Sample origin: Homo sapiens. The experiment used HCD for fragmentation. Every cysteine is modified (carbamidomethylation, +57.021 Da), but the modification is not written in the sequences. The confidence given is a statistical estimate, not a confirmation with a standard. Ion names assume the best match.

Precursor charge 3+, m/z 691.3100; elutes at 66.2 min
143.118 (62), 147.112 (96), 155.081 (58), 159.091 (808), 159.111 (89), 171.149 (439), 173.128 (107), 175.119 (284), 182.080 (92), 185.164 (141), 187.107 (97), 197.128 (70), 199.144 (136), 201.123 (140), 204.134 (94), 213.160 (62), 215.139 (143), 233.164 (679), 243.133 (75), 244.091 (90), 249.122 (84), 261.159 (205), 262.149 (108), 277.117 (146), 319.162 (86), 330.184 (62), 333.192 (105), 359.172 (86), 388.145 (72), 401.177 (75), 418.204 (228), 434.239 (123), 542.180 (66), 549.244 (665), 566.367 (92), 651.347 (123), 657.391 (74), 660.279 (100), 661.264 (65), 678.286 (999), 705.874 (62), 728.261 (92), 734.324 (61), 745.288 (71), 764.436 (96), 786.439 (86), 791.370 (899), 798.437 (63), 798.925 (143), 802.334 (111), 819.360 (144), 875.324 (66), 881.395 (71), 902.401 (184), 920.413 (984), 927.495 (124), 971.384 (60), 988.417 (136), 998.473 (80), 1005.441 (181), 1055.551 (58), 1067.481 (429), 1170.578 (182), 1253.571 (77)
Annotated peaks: 175.119: y1 | 418.204: y3 | 549.244: y4 | 678.286: y5 | 791.370: y6 | 920.413: y7 | 1067.481: y8 | 1253.571: y9 | 261.159: b2 | 819.360: b8 | 1005.441: b9 | 401.177: y3-NH3 | 660.279: y5-H2O | 661.264: y5-NH3 | 902.401: y7-H2O | 330.184: b3-H2O | 802.334: b8-NH3 | 988.417: b9-NH3 | 233.164: a2 | 173.128: internal-IS-CO | 201.123: internal-IS | 215.139: internal-EI-CO | 243.133: internal-EI | 244.091: internal-NE | 249.122: internal-FE-CO | 277.117: internal-FE | 388.145: internal-SGNE | 159.091: Imm-W
Potential peptides:
* FISGNEGNWFEIEMNER (confidence 99%)
PTMs: none
Formula: C91H130N24O30S
Matched intensity: 69%
Protein match: Desmoglein-1 (DSG1, Q02413)